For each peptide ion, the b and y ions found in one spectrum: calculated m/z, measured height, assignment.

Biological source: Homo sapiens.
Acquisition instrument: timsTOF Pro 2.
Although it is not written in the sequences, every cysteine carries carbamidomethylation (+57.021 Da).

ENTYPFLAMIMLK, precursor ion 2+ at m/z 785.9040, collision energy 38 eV
244.093(88%) [b2] / 345.140(26%) [b3] / 504.321(58%) [y4] / 635.362(100%) [y5]
966.552(23%) [y8] / 1063.604(79%) [y9] / 1067.487(47%) [b9] / 1327.715(38%) [y11]

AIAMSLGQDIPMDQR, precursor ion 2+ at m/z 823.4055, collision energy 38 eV
256.166(53%) [b3] / 303.178(94%) [y2] / 387.206(26%) [b4] / 418.204(20%) [y3]
474.238(56%) [b5] / 549.245(20%) [y4] / 644.344(95%) [b7] / 646.298(100%) [y5]
759.382(24%) [y6] / 772.402(27%) [b8] / 874.409(68%) [y7] / 887.429(11%) [b9]
1000.513(16%) [b10] / 1059.489(90%) [y9] / 1172.573(23%) [y10] / 1259.605(28%) [y11]

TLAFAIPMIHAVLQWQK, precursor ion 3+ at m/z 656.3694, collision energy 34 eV
286.176(64%) [b3] / 504.282(62%) [b5] / 675.871(62%) [y11^2] / 767.932(27%) [y13^2]
801.462(70%) [y6] / 841.466(100%) [y14^2] / 872.499(53%) [y7] / 876.985(49%) [y15^2]
1009.558(37%) [y8] / 1350.735(44%) [y11]

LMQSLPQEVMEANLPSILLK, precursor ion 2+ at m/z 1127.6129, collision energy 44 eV
260.197(8%) [y2] / 373.190(47%) [b3] / 373.281(53%) [y3] / 460.222(74%) [b4]
573.307(100%) [b5] / 670.359(57%) [b6] / 670.450(21%) [y6] / 798.418(65%) [b7]
897.577(59%) [y8] / 927.460(22%) [b8] / 968.614(46%) [y9] / 1026.529(29%) [b9]
1097.656(50%) [y10] / 1228.697(55%) [y11] / 1286.612(16%) [b11] / 1327.765(40%) [y12]
1357.649(17%) [b12] / 1584.776(37%) [b14] / 1681.829(55%) [b15] / 1681.919(21%) [y15]